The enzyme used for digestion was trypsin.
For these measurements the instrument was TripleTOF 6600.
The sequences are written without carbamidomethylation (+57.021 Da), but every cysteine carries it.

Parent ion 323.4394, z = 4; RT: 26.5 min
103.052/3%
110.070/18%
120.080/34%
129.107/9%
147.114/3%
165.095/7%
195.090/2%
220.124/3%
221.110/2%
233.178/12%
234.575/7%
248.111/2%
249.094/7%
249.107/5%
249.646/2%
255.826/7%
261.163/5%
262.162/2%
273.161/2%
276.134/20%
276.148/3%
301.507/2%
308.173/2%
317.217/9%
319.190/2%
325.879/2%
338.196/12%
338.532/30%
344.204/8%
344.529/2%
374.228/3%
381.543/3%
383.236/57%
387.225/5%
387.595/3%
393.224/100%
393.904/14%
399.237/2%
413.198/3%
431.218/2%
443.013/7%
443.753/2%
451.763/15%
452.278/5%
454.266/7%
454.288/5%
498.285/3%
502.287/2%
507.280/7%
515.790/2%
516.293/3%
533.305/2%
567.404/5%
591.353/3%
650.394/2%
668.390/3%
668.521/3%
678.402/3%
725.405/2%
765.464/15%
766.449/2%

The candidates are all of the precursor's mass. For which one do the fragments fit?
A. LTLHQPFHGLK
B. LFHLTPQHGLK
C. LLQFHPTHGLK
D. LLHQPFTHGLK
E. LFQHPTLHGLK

Answer E: LFQHPTLHGLK. Count the b and y ions that match: 7 for A, 9 for B, 7 for C, 6 for D and 15 for E.

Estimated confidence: 0.99
Peak assignments: 393.224 y10+++, 383.236 y7++, 120.080 immonium F, 276.134 FQ internal, 110.070 immonium H, 765.464 y7, 451.763 y8++, 317.217 y3, 344.204 y9+++, 255.826 y7+++, 507.280 b9-H2O++, 261.163 b2, 454.288 y4, 147.114 y1, 374.228 y7-H2O++, 413.198 FQH internal, 516.293 b9++, 668.390 y6, 195.090 HG internal, 262.162 b2 isotope, 301.507 y8+++, 308.173 LHG internal, 319.190 precursor-NH3++++, 344.529 b9+++, 515.790 y9++, 650.394 y6-H2O